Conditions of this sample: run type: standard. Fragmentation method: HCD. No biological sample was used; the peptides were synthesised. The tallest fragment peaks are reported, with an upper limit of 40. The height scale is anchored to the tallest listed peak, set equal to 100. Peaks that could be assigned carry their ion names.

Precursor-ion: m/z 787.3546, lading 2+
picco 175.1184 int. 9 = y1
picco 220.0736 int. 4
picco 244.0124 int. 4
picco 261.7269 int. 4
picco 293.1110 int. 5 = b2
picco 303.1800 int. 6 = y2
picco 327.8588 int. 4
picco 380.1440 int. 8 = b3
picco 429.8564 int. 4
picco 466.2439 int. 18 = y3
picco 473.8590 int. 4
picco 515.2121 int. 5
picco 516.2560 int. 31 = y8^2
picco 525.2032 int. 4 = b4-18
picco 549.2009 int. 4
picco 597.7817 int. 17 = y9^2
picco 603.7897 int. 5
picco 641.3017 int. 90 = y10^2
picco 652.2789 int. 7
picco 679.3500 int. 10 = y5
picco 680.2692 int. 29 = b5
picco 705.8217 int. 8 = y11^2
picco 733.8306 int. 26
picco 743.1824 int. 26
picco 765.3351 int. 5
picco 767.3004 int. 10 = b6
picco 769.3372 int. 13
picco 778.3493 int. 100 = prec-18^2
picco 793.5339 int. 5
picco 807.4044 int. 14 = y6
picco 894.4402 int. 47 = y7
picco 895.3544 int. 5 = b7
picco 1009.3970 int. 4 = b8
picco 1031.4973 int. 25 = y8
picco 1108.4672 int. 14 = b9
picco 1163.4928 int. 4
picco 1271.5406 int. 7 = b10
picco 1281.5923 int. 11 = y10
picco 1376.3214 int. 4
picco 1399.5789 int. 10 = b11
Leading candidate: YESYHSQNVYQR 0.99
Elemental formula: C69H96N20O23
Calculated monoisotopic mass: 1572.6957 Da
Mass error: -0.7 ppm
Bonds covered: 11 of 11